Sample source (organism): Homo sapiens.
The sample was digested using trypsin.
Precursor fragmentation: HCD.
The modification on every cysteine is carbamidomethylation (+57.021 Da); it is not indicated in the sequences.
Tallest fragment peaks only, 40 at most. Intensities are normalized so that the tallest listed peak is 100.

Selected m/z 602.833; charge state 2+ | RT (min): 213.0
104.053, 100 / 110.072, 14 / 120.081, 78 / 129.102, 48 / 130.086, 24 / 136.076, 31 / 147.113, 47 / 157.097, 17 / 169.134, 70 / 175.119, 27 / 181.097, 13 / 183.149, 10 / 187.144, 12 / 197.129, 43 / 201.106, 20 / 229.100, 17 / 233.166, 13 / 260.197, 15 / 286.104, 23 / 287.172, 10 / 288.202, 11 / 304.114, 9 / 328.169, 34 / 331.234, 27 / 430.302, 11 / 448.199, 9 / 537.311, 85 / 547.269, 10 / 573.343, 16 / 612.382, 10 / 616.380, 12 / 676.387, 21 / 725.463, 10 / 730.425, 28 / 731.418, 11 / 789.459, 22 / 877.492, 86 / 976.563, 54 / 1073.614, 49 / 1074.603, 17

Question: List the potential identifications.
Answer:
- MPVFNWVALK	99%

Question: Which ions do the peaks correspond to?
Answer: y1 (147.113); y2 (260.197); y3 (331.234); y4 (430.302); y5 (616.380); y6 (730.425); y7 (877.492); y8 (976.563); y9 (1073.614); y9(2+) (537.311); b2 (229.100); b3 (328.169); y1-H2O (129.102); y1-NH3 (130.086); a2 (201.106); int PV-CO (169.134); int PV (197.129); int FNW (448.199); int VFNW (547.269); imm. M (104.053); imm. F (120.081)

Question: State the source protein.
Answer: Formin-like protein 2 (FMNL2, Q96PY5), residues 626 to 635.

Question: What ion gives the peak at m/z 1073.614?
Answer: What appears at m/z 1073.614 is y9, namely the last 9 residues (PVFNWVALK), charge 1+.

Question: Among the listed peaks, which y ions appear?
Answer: y1, y2, y3, y4, y5, y6, y7, y8 and y9.

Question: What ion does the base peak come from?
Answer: The m/z 104.053 peak is imm. M, meaning the immonium ion of methionine.